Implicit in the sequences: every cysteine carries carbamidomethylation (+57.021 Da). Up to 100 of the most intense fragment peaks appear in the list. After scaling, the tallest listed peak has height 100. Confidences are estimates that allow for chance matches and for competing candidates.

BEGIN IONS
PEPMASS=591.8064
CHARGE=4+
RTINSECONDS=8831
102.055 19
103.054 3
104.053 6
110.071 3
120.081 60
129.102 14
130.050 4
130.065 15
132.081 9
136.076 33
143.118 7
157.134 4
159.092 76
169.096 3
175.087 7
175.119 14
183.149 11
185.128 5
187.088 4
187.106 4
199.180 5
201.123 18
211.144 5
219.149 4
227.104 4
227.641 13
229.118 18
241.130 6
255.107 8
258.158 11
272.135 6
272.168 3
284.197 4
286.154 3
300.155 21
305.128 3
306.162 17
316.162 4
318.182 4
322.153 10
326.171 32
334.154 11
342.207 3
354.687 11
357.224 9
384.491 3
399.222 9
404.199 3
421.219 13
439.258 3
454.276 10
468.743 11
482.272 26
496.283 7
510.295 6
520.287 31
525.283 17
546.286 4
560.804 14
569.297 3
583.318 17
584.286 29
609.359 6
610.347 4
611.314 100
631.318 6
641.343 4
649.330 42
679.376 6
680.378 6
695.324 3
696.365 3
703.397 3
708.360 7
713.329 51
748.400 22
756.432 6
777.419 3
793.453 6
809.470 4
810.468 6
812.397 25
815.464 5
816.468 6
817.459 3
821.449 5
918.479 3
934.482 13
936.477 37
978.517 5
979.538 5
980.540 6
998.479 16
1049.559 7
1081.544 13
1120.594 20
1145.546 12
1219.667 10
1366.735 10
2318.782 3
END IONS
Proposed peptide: DRPIEPLDLAVFWVEYVM[Oxidation]R
Probability correct: 99%
Precursor error: -0.8 ppm; Share of listed intensity explained: 83%; Bond coverage: 16 of 18; Measured neutral mass: 2363.196 Da; Order not fixed by the main ion series: D1-R2, P3-I4
What each peak is: 102.055 -> E immonium | 104.053 -> M immonium | 120.081 -> F immonium | 136.076 -> Y immonium | 157.134 -> int. LA-CO | 159.092 -> W immonium | 175.119 -> y1 | 183.149 -> int. PI-CO | 185.128 -> int. LA | 201.123 -> int. LD-CO | 211.144 -> int. PI | 227.104 -> int. EP | 229.118 -> int. LD | 255.107 -> b2-NH3 | 258.158 -> y2-CH4SO | 272.135 -> b2 | 284.197 -> int. LAV | 286.154 -> int. WV | 300.155 -> int. DLA | 305.128 -> y2-NH3 | 306.162 -> b5++ | 318.182 -> int. AVF | 322.153 -> y2 | 326.171 -> int. PLD | 334.154 -> int. FW | 354.687 -> b6++ | 357.224 -> y3-CH4SO | 399.222 -> int. DLAV | 404.199 -> y3-NH3 | 421.219 -> y3 | 439.258 -> int. PLDL | 454.276 -> a4 | 468.743 -> b8++ | 482.272 -> b4 | 510.295 -> int. PLDLA | 520.287 -> y4-CH4SO | 525.283 -> b9++ | 560.804 -> b10++ | 583.318 -> a5 | 584.286 -> y4 | 609.359 -> int. PLDLAV | 611.314 -> b5 | 649.330 -> y10-H2O++ | 695.324 -> y5-H2O | 708.360 -> b6 | 713.329 -> y5 | 748.400 -> y6-CH4SO | 793.453 -> a7 | 812.397 -> y6 | 821.449 -> b7 | 918.479 -> b8-H2O | 934.482 -> y7-CH4SO | 936.477 -> b8 | 998.479 -> y7 | 1049.559 -> b9 | 1081.544 -> y8-CH4SO | 1120.594 -> b10 | 1145.546 -> y8 | 1219.667 -> b11 | 1366.735 -> b12

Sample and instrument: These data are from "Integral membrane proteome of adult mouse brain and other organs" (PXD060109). The sample was obtained from Mus musculus. Conditions of this sample: genotype: wild type; material: kidney; extract: integral membrane fraction (carbonate-extracted); time: adult. The protease here was trypsin.